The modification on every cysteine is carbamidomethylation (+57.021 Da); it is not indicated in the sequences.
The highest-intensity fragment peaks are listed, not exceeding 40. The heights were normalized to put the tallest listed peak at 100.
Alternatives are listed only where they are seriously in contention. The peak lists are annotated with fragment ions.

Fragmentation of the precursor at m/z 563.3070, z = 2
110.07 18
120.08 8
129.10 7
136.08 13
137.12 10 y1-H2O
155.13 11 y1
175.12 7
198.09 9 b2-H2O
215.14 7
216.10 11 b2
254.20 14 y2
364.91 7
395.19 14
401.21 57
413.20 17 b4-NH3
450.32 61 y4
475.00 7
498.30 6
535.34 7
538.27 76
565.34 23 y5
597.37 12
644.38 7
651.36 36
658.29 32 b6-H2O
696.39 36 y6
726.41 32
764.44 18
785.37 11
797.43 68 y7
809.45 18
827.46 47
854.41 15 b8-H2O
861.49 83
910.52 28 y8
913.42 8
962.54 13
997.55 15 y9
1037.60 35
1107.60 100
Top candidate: QSLTMDPVVK(+8), probability 0.99
Modified residues: a heavy SILAC label on K10 | Precursor mass error: +0.3 ppm | Explained intensity: 35% | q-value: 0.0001 | Neutral mass: 1124.599 Da | Residues whose order the peaks leave open: P7-V8

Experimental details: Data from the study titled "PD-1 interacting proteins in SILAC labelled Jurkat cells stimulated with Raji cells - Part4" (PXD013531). The sample was obtained from Homo sapiens. Conditions of this sample: strain: Jurkat T cells with heavy-labelled Raji B cells; material: PD-1-OST affinity-purified complexes from cell lysate; extract: Strep-Tactin affinity purification. The sample was digested using trypsin. The instrument used was Orbitrap Fusion Lumos. Fragments with a clear isotope pattern were recalculated as singly charged ions.